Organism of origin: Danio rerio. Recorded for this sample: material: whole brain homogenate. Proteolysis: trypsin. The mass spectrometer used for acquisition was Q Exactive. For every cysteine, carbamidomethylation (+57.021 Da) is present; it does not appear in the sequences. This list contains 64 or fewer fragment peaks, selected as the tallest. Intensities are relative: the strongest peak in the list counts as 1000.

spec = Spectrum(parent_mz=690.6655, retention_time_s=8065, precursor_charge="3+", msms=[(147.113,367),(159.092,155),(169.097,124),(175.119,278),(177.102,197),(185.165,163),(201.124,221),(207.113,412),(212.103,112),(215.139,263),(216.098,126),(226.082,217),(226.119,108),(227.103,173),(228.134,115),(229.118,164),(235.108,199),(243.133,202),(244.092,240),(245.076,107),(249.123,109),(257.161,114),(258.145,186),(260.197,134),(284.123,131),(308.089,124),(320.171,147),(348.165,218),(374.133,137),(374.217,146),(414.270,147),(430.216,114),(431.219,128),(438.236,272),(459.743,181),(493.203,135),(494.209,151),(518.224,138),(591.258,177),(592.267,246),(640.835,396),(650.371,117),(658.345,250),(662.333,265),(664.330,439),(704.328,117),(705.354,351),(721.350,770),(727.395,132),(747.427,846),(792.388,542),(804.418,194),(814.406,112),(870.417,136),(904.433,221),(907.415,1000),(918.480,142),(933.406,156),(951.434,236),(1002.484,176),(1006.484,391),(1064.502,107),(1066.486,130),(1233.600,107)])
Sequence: AYSSQTGAAGGLVDAGPEYQK [very high, 99%]
Modifications: none
Elemental formula: C89H136N24O33
Calculated mass: 2068.9702 Da
Error: +2.2 ppm
Matched intensity: 41%
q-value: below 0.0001
Measured neutral mass: 2068.975 Da
Order taken from the database: A1-Y2, S3-A9, G10-L12, P17-E18, Y19-Q20
Assignments: 147.11 is y1, 207.11 is a2, 226.12 is int(AGP), 228.13 is int(GGL), 235.11 is b2, 244.09 is int(DAG), 257.16 is y2-H2O, 258.15 is y2-NH3, 284.12 is int(GPE), 438.24 is y3, 518.22 is int(PEYQ), 664.33 is y5, 704.33 is y6-NH3, 721.35 is y6, 792.39 is y7, 907.42 is y8, 933.41 is b11-H2O, 1006.48 is y9, 1064.50 is b12, 1233.60 is y12